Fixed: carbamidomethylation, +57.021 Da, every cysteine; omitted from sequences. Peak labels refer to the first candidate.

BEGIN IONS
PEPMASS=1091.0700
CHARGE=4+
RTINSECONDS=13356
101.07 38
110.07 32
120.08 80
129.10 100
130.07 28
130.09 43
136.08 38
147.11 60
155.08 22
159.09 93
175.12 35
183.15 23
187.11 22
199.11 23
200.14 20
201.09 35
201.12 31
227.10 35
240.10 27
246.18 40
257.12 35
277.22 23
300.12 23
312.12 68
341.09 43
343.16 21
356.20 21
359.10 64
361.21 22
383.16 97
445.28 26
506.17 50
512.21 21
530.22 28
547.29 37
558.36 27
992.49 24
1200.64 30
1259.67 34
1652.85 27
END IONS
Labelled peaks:
147.11 y1 +K
246.18 y2 +V
445.28 y4 +QA
558.36 y5 +L
1259.67 y11
257.12 b2 +QQ
356.20 b3 +V
129.10 y1-H2O
130.09 y1-NH3
240.10 b2-NH3
101.07 a1
512.21 PGQDN internal
120.08 imm F
159.09 imm W
Candidate: QQVPFAKPLPTFAKPTAEPGQDNPEWLISEDWALLQAVK at M+1, 0.30; QQVPFAKPLPTFAKPTAEPGQDN(deam)PEWLISEDWALLQAVK, 0.20; QQVPFAKPLPTFAKPTAEPGQ(deam)DNPEWLISEDWALLQAVK, 0.10; another sequence or form, 0.40

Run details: This one is from Homo sapiens. Sample conditions: material: peripheral blood mononuclear cells; treatment: inflammatory stimulation; extract: nuclear proteins; method: Q Exactive LC-MS/MS. Enzymatic digestion was performed using trypsin. Fragmentation = HCD.